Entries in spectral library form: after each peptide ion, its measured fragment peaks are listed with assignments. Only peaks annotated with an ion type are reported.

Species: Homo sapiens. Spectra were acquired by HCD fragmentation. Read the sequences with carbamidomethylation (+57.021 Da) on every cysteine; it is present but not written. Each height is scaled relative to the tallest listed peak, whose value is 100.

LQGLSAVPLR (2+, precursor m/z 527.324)
175.119, 16 = y1;
183.149, 4 = internal-PL-CO;
186.087, 3 = internal-QG;
211.144, 3 = internal-PL;
225.123, 19 = b2-NH3;
242.149, 28 = b2;
281.161, 4 = b3-H2O;
282.144, 8 = b3-NH3;
288.202, 1 = y2;
299.171, 29 = b3;
329.181, 2 = internal-GLSA;
368.229, 17 = y3-NH3;
385.255, 29 = y3;
461.777, 10 = y9-H2O^2+;
484.322, 14 = y4;
555.360, 19 = y5;
642.392, 62 = y6;
755.478, 11 = y7;
794.487, 3 = y8-H2O;
812.497, 100 = y8;
923.526, 8 = y9-NH3
Chance of being right: 99%

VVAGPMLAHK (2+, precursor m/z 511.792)
110.071, 20 = immonium H;
129.102, 10 = y1-H2O;
130.086, 5 = y1-NH3;
147.112, 5 = y1;
157.133, 29 = internal-LA-CO;
171.149, 100 = a2;
185.128, 6 = internal-LA;
199.144, 36 = b2;
209.104, 9 = internal-AH;
228.134, 6 = internal-VAG;
266.161, 13 = y2-H2O;
270.181, 4 = b3;
284.171, 15 = y2;
348.695, 10 = y6^2+;
355.208, 11 = y3;
377.206, 7 = y7^2+;
468.291, 9 = y4;
599.331, 5 = y5;
696.381, 13 = y6;
753.405, 13 = y7;
824.443, 45 = y8
Chance of being right: 99%

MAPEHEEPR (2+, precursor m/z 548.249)
110.072, 14 = immonium H;
175.090, 19 = a2;
175.119, 9 = y1;
199.108, 10 = internal-PE-CO;
227.102, 10 = internal-PE;
272.171, 61 = y2;
334.162, 40 = y5^2+;
398.683, 7 = y6^2+;
447.209, 100 = y7^2+;
482.730, 13 = y8^2+;
530.258, 19 = y4;
622.245, 13 = internal-PEHEE;
667.316, 37 = y5;
796.358, 16 = y6;
893.409, 49 = y7
Chance of being right: 99%

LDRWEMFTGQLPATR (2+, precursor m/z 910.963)
120.081, 5 = immonium F;
175.120, 37 = y1;
229.120, 7 = b2;
259.142, 5 = y2-NH3;
385.221, 28 = b3;
427.233, 9 = y4-NH3;
444.258, 48 = y4;
557.343, 11 = y5;
700.345, 26 = b5;
742.427, 9 = y7;
796.909, 100 = y13^2+;
843.476, 10 = y8;
901.955, 10 = precursor-H2O^2+;
1121.588, 42 = y10;
1264.596, 9 = b10;
1377.668, 11 = b11;
1436.718, 31 = y12
Chance of being right: 99%